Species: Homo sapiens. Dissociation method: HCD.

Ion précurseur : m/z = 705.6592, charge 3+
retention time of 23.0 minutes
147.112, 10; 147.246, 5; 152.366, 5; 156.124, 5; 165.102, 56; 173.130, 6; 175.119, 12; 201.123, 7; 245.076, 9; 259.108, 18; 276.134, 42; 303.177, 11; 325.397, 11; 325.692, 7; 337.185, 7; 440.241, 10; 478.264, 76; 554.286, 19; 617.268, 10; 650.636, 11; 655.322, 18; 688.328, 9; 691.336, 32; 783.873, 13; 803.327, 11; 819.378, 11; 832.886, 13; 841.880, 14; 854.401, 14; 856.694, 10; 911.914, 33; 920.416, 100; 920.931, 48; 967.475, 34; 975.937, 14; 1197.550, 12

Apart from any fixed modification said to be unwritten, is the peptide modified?
None.

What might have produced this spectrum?
FQGTDEQLNDLYHNHQR (99%)

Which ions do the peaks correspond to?
920.42 y15++
276.13 b2
967.48 y7
911.91 y15-NH3++
691.34 y5
554.29 y4
655.32 y10++
259.11 b2-NH3
975.94 y16-NH3++
854.40 y6
783.87 y12++
175.12 y1
303.18 y2
440.24 y3
245.08 int(DE)